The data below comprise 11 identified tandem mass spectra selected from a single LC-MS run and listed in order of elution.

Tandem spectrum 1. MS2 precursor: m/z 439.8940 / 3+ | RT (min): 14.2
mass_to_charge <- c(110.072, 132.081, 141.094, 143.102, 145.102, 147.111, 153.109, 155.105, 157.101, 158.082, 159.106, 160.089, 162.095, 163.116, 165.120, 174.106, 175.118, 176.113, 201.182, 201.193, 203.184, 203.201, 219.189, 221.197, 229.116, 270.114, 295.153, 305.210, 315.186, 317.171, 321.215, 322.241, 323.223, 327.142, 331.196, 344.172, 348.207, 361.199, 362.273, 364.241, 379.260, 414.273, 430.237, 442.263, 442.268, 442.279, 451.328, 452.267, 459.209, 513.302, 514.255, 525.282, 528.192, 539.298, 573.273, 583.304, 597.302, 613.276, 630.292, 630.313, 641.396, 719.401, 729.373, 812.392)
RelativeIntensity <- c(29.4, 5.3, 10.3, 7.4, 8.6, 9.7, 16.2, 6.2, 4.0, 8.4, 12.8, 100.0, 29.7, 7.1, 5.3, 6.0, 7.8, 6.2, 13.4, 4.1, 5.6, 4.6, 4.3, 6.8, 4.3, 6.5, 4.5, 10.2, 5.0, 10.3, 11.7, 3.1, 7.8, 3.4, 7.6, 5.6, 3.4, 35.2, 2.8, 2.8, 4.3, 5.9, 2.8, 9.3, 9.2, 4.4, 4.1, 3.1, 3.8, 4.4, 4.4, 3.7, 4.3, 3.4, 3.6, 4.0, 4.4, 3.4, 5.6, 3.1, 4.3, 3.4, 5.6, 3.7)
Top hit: (itraq8)-HM(ox)VGPDWR - 99%
From protein: 5'-nucleotidase domain containing 2 (Nt5dc2, A0A2I3BR81); Residues: 314-321; Observed mass: 1316.660 Da
Fragment assignments:
- H immonium, 110.072
- y1, 175.118
- b2^2, 295.153
- intact tag, 305.210
- y2-NH3, 344.172
- y2, 361.199
- a1, 414.273
- b1, 442.268
- y4, 573.273
- y5-NH3, 613.276
- y5, 630.292
- y6, 729.373

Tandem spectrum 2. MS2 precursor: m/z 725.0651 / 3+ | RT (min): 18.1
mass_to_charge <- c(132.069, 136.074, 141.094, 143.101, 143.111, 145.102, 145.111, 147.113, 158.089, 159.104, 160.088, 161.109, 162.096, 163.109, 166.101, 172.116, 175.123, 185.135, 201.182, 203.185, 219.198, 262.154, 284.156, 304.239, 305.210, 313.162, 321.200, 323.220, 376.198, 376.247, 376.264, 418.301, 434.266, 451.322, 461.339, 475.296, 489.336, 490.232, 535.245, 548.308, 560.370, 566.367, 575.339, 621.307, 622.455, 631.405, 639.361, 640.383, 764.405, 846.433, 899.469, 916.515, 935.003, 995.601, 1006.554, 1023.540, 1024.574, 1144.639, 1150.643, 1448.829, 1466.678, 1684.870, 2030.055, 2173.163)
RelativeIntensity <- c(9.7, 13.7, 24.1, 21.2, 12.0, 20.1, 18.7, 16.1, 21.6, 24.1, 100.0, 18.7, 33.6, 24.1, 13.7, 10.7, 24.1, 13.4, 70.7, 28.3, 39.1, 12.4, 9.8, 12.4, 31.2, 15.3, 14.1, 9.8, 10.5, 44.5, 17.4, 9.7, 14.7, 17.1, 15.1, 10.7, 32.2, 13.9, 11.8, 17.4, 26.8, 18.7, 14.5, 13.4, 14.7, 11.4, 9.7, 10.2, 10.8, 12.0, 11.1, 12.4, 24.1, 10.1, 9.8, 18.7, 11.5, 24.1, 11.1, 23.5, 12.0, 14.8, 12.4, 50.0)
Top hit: (itraq8)-ALAAGGYDVEK(itraq8)NNSR - 99%
Observed mass: 2172.173 Da
Fragment assignments:
- Y immonium, 136.074
- y1-NH3, 158.089
- y2, 262.154
- intact tag, 305.210
- y3, 376.198
- b1, 376.247
- a2, 461.339
- b2, 489.336
- y4, 490.232
- b3, 560.370
- b4, 631.405
- y14^2, 899.469
- b8, 1023.540
- y7, 1150.643
- y13, 1684.870

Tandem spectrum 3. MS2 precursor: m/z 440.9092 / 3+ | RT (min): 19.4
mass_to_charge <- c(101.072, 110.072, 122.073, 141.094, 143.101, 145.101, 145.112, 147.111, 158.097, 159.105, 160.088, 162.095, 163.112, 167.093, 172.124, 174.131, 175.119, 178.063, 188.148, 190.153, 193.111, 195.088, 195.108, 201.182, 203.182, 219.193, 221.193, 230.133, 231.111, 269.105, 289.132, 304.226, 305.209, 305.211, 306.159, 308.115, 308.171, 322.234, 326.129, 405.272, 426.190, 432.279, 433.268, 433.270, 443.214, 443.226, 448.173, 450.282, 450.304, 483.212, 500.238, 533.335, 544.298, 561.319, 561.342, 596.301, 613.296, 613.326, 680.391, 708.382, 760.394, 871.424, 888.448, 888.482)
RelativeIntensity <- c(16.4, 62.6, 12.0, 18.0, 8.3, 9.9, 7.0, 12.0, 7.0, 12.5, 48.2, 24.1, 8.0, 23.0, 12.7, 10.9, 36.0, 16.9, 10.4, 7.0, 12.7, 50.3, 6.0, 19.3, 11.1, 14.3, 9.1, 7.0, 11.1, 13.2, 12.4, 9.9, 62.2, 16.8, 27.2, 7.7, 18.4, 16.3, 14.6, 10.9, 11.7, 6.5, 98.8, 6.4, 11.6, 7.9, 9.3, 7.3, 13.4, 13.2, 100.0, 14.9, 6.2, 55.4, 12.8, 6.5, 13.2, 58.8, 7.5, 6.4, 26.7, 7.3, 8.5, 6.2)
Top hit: (itraq8)-QQFLGHMR - 99%
From protein: Aspartyl/asparaginyl beta-hydroxylase (Asph, Q8BSY0); Residues: 413-420; Observed mass: 1319.706 Da
Fragment assignments:
- Q immonium, 101.072
- H immonium, 110.072
- y1, 175.119
- y2-NH3, 289.132
- intact tag, 305.211
- y2, 306.159
- LGH internal, 308.171
- GHM internal, 326.129
- a1, 405.272
- y3-NH3, 426.190
- b1, 433.270
- y3, 443.214
- y4-NH3, 483.212
- y4, 500.238
- a2, 533.335
- b2-NH3, 544.298
- b2, 561.319
- y5-NH3, 596.301
- y5, 613.326
- a3, 680.391
- y6, 760.394
- y7-NH3, 871.424
- y7, 888.448

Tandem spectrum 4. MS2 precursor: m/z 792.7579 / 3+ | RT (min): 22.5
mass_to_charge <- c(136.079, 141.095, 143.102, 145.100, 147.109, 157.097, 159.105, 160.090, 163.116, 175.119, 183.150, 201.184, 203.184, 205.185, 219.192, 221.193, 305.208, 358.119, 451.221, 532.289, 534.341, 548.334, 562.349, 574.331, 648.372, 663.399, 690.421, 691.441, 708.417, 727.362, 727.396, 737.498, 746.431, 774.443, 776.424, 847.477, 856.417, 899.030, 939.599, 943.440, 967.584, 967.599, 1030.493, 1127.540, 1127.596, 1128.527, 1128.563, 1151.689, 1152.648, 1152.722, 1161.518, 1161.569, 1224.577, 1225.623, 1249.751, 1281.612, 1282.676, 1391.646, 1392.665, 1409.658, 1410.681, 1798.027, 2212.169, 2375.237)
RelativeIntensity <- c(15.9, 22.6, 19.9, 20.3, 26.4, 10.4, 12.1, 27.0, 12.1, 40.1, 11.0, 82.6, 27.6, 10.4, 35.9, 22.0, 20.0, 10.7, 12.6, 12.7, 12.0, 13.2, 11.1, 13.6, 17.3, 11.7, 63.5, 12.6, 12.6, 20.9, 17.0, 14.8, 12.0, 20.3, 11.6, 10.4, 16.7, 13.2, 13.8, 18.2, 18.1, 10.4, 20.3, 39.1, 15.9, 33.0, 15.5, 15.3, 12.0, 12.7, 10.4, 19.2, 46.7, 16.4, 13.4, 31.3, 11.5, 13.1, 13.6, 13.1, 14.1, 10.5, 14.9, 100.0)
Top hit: (itraq8)-K(itraq8)TEQGPPSSEYIFER - 99%
From protein: Ornithine aminotransferase, mitochondrial (Oat, P29758); Residues: 32-46; Observed mass: 2375.252 Da
Fragment assignments:
- y1, 175.119
- y3, 451.221
- b4^2, 548.334
- b8-H2O^2, 708.417
- b1, 737.498
- y6, 856.417
- a3, 939.599
- y7, 943.440
- b3, 967.599
- y8, 1030.493
- y9, 1127.540
- y10, 1224.577
- b6, 1249.751
- y11, 1281.612
- y12-H2O, 1391.646
- y12-NH3, 1392.665
- y12, 1409.658

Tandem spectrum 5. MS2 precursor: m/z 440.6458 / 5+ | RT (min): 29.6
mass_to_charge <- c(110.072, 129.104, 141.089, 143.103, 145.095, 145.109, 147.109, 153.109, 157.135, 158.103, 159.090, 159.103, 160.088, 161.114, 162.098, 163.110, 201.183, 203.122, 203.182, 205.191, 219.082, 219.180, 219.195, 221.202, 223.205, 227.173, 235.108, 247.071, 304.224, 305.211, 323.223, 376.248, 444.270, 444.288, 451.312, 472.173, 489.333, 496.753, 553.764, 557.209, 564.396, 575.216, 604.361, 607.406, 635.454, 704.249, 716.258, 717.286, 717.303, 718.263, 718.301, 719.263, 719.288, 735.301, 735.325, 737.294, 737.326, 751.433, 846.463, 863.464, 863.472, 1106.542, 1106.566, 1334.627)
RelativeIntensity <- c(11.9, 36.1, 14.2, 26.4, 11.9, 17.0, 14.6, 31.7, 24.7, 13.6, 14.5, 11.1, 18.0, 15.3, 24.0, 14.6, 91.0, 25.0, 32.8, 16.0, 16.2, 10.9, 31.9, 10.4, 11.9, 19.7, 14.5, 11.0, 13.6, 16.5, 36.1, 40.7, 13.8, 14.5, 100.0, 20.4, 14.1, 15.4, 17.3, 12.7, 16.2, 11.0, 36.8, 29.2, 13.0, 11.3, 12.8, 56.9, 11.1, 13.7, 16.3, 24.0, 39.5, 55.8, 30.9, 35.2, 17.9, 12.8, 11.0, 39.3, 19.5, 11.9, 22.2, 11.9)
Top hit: (itraq8)-RWTDENIDMVALK(itraq8) - 90%
From protein: Cytoplasmic dynein 1 heavy chain 1 (Dync1h1, Q9JHU4); Residues: 2842-2854; Observed mass: 2198.193 Da
Fragment assignments:
- W immonium, 159.090
- intact tag, 305.211
- y1, 451.312
- b5^2, 496.753
- y2, 564.396
- b4, 863.464
- b6, 1106.542

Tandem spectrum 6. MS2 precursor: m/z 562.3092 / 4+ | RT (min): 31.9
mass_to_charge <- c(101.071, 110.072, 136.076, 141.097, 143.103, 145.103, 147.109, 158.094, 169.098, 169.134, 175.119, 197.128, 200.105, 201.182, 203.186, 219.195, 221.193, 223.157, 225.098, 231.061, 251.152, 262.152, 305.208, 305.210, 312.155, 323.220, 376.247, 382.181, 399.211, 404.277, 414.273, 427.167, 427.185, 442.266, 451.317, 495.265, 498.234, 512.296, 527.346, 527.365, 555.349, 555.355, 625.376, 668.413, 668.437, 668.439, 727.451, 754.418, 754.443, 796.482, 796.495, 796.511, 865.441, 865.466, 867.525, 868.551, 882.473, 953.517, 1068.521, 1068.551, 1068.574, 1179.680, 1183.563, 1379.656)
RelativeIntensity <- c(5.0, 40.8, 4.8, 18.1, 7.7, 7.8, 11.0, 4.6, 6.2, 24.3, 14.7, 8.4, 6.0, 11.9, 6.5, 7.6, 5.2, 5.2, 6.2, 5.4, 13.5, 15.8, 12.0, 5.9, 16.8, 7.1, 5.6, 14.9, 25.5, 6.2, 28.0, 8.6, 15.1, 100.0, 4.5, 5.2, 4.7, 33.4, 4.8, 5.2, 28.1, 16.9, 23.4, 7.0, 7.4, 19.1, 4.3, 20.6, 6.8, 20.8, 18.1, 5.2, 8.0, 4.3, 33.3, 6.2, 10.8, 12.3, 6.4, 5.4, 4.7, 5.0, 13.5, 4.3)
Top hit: (itraq8)-HLLQAPVDDAQEILHSR - 99%
From protein: Protein transport protein Sec23A (Sec23a, Q01405); Residues: 683-699; Observed mass: 2245.208 Da
Fragment assignments:
- Q immonium, 101.071
- H immonium, 110.072
- y1-NH3, 158.094
- AP internal, 169.098
- PV-CO internal, 169.134
- y1, 175.119
- PV internal, 197.128
- y3^2, 200.105
- LH-CO internal, 223.157
- HS internal, 225.098
- DD internal, 231.061
- LH internal, 251.152
- y2, 262.152
- intact tag, 305.210
- PVD internal, 312.155
- y3-NH3, 382.181
- y3, 399.211
- a1, 414.273
- b1, 442.266
- y4-NH3, 495.265
- y4, 512.296
- a2, 527.365
- b2, 555.355
- y5, 625.376
- b3, 668.439
- y6, 754.418
- b4, 796.495
- y7-NH3, 865.441
- b5, 867.525
- y7, 882.473
- y8, 953.517
- y9, 1068.551
- y10, 1183.563

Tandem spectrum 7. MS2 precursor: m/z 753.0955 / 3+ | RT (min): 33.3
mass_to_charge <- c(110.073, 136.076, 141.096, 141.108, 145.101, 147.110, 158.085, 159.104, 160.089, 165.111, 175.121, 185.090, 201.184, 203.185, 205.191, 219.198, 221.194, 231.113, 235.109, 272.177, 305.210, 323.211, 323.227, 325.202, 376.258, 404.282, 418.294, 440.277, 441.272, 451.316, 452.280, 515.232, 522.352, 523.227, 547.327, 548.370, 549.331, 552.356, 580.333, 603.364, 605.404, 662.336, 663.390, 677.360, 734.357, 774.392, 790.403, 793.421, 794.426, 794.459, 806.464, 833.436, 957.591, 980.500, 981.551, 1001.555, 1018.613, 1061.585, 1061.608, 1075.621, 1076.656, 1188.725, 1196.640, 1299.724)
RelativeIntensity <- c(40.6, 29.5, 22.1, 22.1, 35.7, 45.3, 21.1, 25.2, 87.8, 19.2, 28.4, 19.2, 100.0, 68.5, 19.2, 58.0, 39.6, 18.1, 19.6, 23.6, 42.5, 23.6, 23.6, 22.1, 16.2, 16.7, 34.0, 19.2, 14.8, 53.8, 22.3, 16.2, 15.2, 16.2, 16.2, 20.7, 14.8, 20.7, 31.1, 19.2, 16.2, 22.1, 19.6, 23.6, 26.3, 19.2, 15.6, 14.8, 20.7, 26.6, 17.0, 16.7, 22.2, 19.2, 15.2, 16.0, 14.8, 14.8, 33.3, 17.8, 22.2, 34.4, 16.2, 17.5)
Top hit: (itraq8)-FQVDFQLGNSLK(itraq8)PR - 90%
From protein: Galectin-8 (Lgals8, Q9JL15); Residues: 45-58; Observed mass: 2256.265 Da
Fragment assignments:
- y1, 175.121
- y2, 272.177
- intact tag, 305.210
- b1, 452.280
- b2, 580.333
- b4, 794.426
- y6, 1018.613
- y7, 1075.621
- y8, 1188.725

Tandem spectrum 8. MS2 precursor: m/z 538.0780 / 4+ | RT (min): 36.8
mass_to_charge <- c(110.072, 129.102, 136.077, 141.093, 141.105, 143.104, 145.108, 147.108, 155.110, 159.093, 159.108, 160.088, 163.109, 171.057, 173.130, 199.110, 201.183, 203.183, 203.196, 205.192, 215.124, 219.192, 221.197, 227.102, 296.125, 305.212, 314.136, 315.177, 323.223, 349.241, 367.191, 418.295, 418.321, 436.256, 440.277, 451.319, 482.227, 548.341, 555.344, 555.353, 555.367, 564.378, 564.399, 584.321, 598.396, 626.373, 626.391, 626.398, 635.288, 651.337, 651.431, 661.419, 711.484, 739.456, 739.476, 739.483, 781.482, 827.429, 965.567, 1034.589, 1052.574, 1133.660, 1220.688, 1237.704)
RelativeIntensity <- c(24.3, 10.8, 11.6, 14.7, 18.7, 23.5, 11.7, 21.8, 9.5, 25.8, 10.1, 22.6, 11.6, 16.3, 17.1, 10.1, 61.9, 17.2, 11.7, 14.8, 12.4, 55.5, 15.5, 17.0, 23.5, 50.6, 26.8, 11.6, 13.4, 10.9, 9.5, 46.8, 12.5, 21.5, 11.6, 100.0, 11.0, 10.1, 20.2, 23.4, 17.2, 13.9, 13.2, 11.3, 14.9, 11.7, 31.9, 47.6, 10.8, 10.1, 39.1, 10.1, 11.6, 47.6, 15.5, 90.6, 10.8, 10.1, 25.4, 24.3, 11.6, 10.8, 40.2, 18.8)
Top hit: (itraq8)-IHALPESVSIFSLK(itraq8) - 99%
From protein: Cyclin-dependent kinase 17 (Cdk17, Q8K0D0); Residues: 480-493; Observed mass: 2148.283 Da
Fragment assignments:
- H immonium, 110.072
- PES-H2O internal, 296.125
- intact tag, 305.212
- PES internal, 314.136
- b1, 418.295
- y1, 451.319
- b2, 555.353
- y2, 564.399
- a3, 598.396
- b3, 626.391
- y3, 651.431
- a4, 711.484
- b4, 739.476
- b6, 965.567
- b7-H2O, 1034.589
- b8-H2O, 1133.660
- b9-H2O, 1220.688

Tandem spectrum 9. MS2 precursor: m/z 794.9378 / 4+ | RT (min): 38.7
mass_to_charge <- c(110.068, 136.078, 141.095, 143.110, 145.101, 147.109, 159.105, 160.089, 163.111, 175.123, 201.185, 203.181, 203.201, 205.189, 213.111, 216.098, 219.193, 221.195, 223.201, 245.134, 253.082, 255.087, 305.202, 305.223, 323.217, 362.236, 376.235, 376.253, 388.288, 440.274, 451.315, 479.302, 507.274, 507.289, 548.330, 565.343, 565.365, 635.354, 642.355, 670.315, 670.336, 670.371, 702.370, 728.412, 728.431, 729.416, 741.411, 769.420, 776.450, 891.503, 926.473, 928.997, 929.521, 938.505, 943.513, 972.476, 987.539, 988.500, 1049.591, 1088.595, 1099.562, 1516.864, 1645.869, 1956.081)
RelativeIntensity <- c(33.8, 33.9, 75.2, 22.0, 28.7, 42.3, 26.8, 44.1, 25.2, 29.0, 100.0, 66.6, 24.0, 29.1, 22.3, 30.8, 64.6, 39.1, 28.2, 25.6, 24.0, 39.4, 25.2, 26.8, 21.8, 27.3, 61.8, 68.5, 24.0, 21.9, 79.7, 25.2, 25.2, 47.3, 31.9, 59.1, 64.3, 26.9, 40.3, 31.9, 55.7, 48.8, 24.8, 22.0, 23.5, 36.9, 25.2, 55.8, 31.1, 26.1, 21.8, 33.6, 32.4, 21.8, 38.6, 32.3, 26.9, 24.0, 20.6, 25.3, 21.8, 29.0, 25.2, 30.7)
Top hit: (itraq8)-AMYVSDK(itraq8)LEAGTVFINTYNK(itraq8) - 90%
From protein: Mitochondrial 10-formyltetrahydrofolate dehydrogenase (Aldh1l2, Q8K009); Residues: 867-886; Observed mass: 3175.722 Da
Fragment assignments:
- Y immonium, 136.078
- b1, 376.253
- y1, 451.315
- a2, 479.302
- b2, 507.289
- y2-NH3, 548.330
- y2, 565.365
- a3, 642.355
- y3, 728.431
- b4, 769.420
- y5-NH3, 926.473
- b12-H2O^2, 928.997
- y5, 943.513
- b13^2, 987.539
- b8, 1516.864
- b13-H2O, 1956.081

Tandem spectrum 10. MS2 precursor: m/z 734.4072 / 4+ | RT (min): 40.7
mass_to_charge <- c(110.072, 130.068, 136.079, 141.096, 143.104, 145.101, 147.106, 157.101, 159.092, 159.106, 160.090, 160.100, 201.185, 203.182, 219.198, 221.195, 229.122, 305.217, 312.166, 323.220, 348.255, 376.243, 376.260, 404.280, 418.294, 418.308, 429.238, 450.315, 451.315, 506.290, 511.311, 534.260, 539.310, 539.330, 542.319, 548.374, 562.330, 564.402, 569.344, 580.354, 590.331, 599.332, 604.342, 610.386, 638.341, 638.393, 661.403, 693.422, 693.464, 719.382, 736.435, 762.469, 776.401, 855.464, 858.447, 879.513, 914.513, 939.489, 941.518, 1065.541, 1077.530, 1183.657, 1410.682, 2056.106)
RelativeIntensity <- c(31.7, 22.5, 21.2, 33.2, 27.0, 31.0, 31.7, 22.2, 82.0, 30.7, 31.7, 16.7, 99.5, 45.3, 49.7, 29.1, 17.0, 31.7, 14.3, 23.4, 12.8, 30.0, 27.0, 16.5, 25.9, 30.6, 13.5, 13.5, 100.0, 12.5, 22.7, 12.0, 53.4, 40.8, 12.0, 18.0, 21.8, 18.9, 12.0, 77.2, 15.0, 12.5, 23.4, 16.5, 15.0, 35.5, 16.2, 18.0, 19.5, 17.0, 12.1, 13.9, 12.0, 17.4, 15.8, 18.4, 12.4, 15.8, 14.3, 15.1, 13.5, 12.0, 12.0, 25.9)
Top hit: (itraq8)-AYVWDNNK(itraq8)DLVEWLEK(itraq8) - 99%
From protein: Acetyl-CoA carboxylase 1 (Acaca, Q5SWU9); Residues: 2260-2275; Observed mass: 2933.600 Da
Fragment assignments:
- W immonium, 159.092
- a1, 348.255
- b1, 376.243
- y1, 451.315
- a2, 511.311
- b2, 539.310
- y2, 580.354
- a3, 610.386
- b3, 638.393
- y4, 879.513
- b10^2, 914.513
- b5, 939.489
- b12, 2056.106

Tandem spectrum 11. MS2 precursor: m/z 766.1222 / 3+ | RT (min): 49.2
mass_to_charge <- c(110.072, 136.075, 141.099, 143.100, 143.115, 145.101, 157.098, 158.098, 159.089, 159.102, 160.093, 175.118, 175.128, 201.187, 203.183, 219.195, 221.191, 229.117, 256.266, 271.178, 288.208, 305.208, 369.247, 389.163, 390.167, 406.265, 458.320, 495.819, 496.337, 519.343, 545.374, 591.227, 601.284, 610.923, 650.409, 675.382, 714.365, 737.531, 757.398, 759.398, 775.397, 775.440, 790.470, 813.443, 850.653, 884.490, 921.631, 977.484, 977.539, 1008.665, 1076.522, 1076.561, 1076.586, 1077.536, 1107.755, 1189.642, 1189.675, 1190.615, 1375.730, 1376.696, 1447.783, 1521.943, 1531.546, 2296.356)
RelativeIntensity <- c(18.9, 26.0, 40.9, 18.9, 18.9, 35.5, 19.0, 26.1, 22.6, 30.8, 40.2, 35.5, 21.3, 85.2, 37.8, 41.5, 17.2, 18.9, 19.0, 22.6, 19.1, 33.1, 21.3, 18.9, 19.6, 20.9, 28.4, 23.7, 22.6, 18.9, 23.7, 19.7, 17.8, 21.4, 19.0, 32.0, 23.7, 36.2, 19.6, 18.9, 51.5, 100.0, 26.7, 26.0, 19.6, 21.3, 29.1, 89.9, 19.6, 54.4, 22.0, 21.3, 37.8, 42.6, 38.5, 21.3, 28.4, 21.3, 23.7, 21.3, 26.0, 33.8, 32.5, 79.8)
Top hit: (itraq8)-K(itraq8)LASVLVSDWMAVIR - 99%
From protein: Serine/threonine-protein phosphatase 1 regulatory subunit 10 (Ppp1r10, Q80W00); Residues: 131-145; Observed mass: 2295.345 Da
Fragment assignments:
- W immonium, 159.089
- y1, 175.118
- y2-NH3, 271.178
- y2, 288.208
- WMA internal, 389.163
- b5-H2O^2, 545.374
- b6^2, 610.923
- y6, 775.440
- b3, 921.631
- y8, 977.484
- b4, 1008.665
- y9, 1076.561
- b5, 1107.755
- y10, 1189.642
- y12, 1375.730
- b9, 1521.943
- precursor, 2296.356

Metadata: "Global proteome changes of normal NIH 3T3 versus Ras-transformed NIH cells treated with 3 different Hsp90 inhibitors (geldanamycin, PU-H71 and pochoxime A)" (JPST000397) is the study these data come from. The specimen is from Mus musculus. Cell pellets after 24 h inhibitor or DMSO treatment; tryptic digestion, iTRAQ 8-plex labelling, peptide fractionation, LC-MS/MS on TripleTOF 5600, quantification with ProteinPilot. Conditions of this sample: material: cultured fibroblast cells; time: 24 h treatment; medium: DMEM with 10% fetal bovine serum; mixed in run: normal NIH-3T3 and Ras-transformed NIH-3T3 cells treated with vehicle (DMSO), geldanamycin, PU-H71 or pochoxime A. The protease used was trypsin. Measurements were performed with TripleTOF 5600 as the instrument.